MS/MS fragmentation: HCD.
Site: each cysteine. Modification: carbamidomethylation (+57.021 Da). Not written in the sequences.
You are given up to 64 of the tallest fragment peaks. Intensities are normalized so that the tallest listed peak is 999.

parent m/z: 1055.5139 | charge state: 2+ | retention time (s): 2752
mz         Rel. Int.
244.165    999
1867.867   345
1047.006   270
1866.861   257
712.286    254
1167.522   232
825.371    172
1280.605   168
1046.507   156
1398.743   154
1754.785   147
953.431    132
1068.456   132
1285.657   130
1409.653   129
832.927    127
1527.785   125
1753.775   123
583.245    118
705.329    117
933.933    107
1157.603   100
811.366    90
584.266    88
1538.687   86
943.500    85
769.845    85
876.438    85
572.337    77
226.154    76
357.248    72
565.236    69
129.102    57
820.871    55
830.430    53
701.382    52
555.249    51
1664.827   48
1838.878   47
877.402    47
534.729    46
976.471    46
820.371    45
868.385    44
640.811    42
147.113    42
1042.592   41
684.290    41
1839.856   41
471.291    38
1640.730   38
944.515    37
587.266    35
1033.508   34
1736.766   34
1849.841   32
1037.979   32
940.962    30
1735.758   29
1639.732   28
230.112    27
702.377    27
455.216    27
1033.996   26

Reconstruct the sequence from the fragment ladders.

With m/z 1055.5139 and charge 2+, the precursor has a neutral mass of 2109.013 Da.

y series from the C-terminal end, starting value H2O + H+ (19.018):
y1 147.113: +128.095 = K
y2 244.165: +97.052 = P
y3 357.248: +113.083 = L/I
y4 471.291: +114.043 = N
y5 572.337: +101.046 = T
y6 701.382: +129.045 = E
y7 830.430: +129.048 = E
y8 943.500: +113.070 = L/I
y10 1157.603: +214.103 = a gap that may be D + V (this step gives no order)
y11 1285.657: +128.054 = Q
y12 1398.743: +113.086 = L/I
y13 1527.785: +129.042 = E
y14 1664.827: +137.042 = H
Between the last y ion and the whole peptide (MH+): 445.19 = a gap of unknown composition

b-ion series, N-terminus onward, starting at 1.007 (a proton):
b? 230.112: +229.105 = a gap that may be Q + T (this step gives no order)
b? 583.245: +353.133 = a gap of unknown composition
b? 712.286: +129.041 = E
b? 825.371: +113.085 = L/I
b? 953.431: +128.060 = Q
b? 1068.456: +115.025 = D
b? 1167.522: +99.066 = V
b? 1280.605: +113.083 = L/I
b? 1409.653: +129.048 = E
b? 1538.687: +129.034 = E
b? 1639.732: +101.045 = T
b? 1753.775: +114.043 = N
b? 1866.861: +113.086 = L/I
What is left from the last b ion to MH+ less water: 225.15 = a gap that may be K + P (this step gives no order)

Given the precursor mass, the b ion at 230.112 and the y ion at 1664.827 break bonds that are 216.09 apart: a gap that may be D + T, or E + S (this step gives no order)

These steps get as far as (229.105 Da)(216.09 Da)HELQDVLEETNLPK, leaving the gaps open. Any L could be I.

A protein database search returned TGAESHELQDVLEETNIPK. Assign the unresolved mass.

TGA accounts for the 229.105 gap (calc. 229.106).
ES accounts for the 216.09 gap (calc. 216.075).
Total: 2109.023 Da calculated, 2109.013 Da from the precursor.

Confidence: 99%
Identified fragments: y1-H2O (129.10), y1 (147.11), y2-H2O (226.15), b3 (230.11), y2 (244.17), y3 (357.25), y4 (471.29), b10++ (534.73), a6 (555.25), b6-H2O (565.24), y5 (572.34), b6 (583.25), b11++ (584.27), b12++ (640.81), a7 (684.29), y6 (701.38), b13++ (705.33), b7 (712.29), b14++ (769.85), b15-H2O++ (811.37), b15++ (820.37), b15++ isotope (820.87), b8 (825.37), y7 (830.43), y14++ (832.93), b16-H2O++ (868.39), y15++ (876.44), b16++ (877.40), b17++ (933.93), y16++ (940.96), y8 (943.50), b9 (953.43), y17++ (976.47), parent-H2O++ (1046.51), parent-NH3++ (1047.01), b10 (1068.46), y10 (1157.60), b11 (1167.52), b12 (1280.61), y11 (1285.66), y12 (1398.74), b13 (1409.65), y13 (1527.79), b14 (1538.69), b15 (1639.73), b15 isotope (1640.73), y14 (1664.83), b16-H2O (1735.76), b16-NH3 (1736.77), b16 (1753.78), b16 isotope (1754.79), a17 (1838.88), b17-NH3 (1849.84), b17 (1866.86), b17 isotope (1867.87)